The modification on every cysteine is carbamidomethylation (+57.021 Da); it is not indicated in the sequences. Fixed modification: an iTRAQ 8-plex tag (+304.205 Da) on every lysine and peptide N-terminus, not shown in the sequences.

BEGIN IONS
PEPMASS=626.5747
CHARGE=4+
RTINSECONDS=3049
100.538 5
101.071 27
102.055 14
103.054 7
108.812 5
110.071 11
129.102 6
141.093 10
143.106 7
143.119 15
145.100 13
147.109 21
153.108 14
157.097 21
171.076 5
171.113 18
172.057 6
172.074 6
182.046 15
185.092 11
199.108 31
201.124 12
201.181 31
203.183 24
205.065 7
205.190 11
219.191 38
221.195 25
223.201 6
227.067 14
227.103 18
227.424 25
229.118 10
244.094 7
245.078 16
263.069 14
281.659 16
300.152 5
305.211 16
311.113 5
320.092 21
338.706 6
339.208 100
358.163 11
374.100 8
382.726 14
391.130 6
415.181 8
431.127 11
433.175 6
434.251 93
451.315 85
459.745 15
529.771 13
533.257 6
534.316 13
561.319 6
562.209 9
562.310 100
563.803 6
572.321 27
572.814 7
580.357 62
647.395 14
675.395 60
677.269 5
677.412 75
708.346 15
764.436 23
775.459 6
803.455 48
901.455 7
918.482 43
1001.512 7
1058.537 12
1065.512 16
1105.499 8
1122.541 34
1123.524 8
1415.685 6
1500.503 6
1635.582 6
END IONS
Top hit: EQLQDM[Oxidation]GLEDLFSPEK [0.99]
Precursor error: -3.0 ppm | Bonds covered: 11 of 15 | Stretches of unproven order: L8-F12
Peaks accounted for:
ion	m/z
imm. Q	101.07
imm. E	102.06
internal GL-CO	143.12
internal SP-CO	157.10
internal GL	171.11
internal SP	185.09
internal PE-CO	199.11
internal DL-CO	201.12
internal PE	227.10
internal DL	229.12
internal DM[Oxidation]	263.07
internal GLE	300.15
intact tag	305.21
internal DM[Oxidation]G	320.09
y3++	339.21
y4++	382.73
internal GLED	415.18
internal DM[Oxidation]GL	433.18
b1	434.25
y1	451.32
a2	534.32
y7-H2O++	561.32
b2	562.31
y2	580.36
a3	647.40
b3	675.40
y3	677.41
y4	764.44
a4	775.46
b4	803.46
b5-NH3	901.46
b5	918.48
b6-CH4SO	1001.51
b7-CH4SO	1058.54
b6	1065.51
b7-NH3	1105.50
b7	1122.54
b10-CH4SO	1415.69

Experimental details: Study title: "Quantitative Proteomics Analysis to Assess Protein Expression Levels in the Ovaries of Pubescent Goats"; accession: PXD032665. The sample was prepared from Capra hircus. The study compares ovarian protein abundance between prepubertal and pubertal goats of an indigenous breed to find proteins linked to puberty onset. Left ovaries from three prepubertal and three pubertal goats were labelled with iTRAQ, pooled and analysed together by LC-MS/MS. Experimental condition: strain: Anhui white goat; material: ovary; itraq mix: prepubertal and pubertal ovaries. Enzyme used for proteolysis: trypsin. Instrument for these spectra: Q Exactive HF.